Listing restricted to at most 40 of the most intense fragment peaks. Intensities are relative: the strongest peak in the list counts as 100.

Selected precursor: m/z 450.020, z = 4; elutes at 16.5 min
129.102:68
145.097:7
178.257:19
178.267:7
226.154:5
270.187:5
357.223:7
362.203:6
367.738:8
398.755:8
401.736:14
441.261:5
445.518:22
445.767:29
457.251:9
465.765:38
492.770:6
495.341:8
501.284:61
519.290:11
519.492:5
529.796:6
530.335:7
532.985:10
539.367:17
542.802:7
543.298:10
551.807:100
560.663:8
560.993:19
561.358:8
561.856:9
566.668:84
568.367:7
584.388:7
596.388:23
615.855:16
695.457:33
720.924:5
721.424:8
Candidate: VTRPIKTAQANTRKRG [99%]
Chemical formula: C75H137N29O22
Calculated mass: 1796.0493 Da
Matched intensity: 65%
Bond coverage: 8 of 15
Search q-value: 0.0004
Species: Homo sapiens
Precursor neutral mass: 1796.051 Da
Residues whose order the peaks leave open: P4-I5, A10-G16
Fragment matches: 357.223: b3; 398.755: b7^2+; 401.736: y7^2+; 445.518: prec-18^4+; 445.767: prec-17^4+; 457.251: y8-17^2+; 465.765: y8^2+; 492.770: y9-17^2+; 495.341: internal RPIK; 501.284: y9^2+; 532.985: y14^3+; 542.802: y10-18^2+; 543.298: y10-17^2+; 551.807: y10^2+; 566.668: y15^3+; 615.855: y11^2+; 695.457: b6; 720.924: y13^2+; 721.424: y13^2+ isotope

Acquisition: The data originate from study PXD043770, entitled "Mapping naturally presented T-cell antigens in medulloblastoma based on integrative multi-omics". Taxon: Homo sapiens. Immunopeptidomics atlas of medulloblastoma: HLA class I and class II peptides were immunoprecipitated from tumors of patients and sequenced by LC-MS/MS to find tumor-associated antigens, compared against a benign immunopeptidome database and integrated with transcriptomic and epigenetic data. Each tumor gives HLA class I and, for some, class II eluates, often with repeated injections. The sample: material: brain tumor tissue; clinical group: medulloblastoma; extract: HLA class II immunoprecipitation (Tü39 and L243). Which protease was used? None; the peptides were measured undigested. Run on Orbitrap Fusion Lumos, fragmented with HCD.